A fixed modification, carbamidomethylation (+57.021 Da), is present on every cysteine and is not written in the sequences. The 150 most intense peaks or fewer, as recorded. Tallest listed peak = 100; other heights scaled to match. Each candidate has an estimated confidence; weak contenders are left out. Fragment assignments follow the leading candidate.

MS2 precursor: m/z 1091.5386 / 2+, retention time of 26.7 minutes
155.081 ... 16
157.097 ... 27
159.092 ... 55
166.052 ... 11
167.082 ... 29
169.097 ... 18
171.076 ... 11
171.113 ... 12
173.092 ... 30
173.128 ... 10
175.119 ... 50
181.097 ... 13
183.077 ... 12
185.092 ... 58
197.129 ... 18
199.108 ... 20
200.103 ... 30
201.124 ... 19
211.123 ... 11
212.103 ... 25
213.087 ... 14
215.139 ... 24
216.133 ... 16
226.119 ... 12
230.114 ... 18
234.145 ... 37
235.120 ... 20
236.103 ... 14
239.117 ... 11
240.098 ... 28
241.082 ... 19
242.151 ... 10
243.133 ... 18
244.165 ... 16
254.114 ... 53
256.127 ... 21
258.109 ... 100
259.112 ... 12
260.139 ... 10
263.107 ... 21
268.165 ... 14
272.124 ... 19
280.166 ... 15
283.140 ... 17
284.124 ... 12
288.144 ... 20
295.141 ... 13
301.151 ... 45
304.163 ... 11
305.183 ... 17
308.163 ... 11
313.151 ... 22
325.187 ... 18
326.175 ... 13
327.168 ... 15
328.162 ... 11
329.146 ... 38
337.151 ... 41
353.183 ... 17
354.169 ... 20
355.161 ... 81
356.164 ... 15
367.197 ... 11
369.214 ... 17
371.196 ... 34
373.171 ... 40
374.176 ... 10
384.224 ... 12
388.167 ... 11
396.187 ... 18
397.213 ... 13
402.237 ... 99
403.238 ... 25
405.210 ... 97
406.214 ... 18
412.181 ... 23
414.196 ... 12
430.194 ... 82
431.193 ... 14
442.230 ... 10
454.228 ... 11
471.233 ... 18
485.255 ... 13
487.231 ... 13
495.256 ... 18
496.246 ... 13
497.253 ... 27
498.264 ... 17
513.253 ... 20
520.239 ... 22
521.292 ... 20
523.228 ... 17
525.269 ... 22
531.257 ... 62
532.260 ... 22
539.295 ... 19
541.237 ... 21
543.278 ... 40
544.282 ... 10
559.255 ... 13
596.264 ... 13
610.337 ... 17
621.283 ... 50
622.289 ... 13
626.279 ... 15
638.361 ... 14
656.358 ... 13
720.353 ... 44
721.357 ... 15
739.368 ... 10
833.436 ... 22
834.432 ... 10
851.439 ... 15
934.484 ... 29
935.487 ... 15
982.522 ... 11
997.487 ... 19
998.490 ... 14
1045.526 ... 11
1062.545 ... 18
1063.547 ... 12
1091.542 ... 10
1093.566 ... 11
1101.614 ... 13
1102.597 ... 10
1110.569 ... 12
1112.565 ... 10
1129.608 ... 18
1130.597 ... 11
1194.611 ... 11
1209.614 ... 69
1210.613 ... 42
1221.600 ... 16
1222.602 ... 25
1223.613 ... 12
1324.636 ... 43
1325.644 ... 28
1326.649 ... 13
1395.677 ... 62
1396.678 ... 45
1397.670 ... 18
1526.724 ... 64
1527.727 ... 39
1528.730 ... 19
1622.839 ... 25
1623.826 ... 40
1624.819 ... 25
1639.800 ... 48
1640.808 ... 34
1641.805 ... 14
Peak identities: 175.119 is y1; 304.163 is y2; 405.210 is y3; 520.239 is y4; 621.283 is y5; 720.353 is y6; 833.436 is y7; 934.484 is y8; 1062.545 is y9; 1209.614 is y10; 1324.636 is y11; 1395.677 is y12; 1526.724 is y13; 1639.800 is y14; 173.092 is b2; 301.151 is b3; 430.194 is b4; 543.278 is b5; 656.358 is b6; 1045.526 is y9-NH3; 155.081 is b2-H2O; 283.140 is b3-H2O; 284.124 is b3-NH3; 412.181 is b4-H2O; 525.269 is b5-H2O; 1091.542 is p²⁺; 329.146 is internal AQE; 442.230 is internal AQEI; 406.214 is y3 M+1; 544.282 is b5 M+1; 622.289 is y5 M+1; 721.357 is y6 M+1; 834.432 is y7 M+1; 935.487 is y8 M+1; 1063.547 is y9 M+1; 1210.613 is y10 M+1; 1325.644 is y11 M+1; 1326.649 is y11 M+2; 1396.678 is y12 M+1; 1397.670 is y12 M+2; 1527.727 is y13 M+1; 1528.730 is y13 M+2; 1640.808 is y14 M+1; 1641.805 is y14 M+2
Ranking:
* TAQEILMADFQTLVTDTER 99%
PTMs: none
Share of listed intensity explained: 38%
Bonds covered: 17 of 18
Order not fixed by the main ion series: T1-A2

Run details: Protease: trypsin. Measured on Q Exactive (HCD).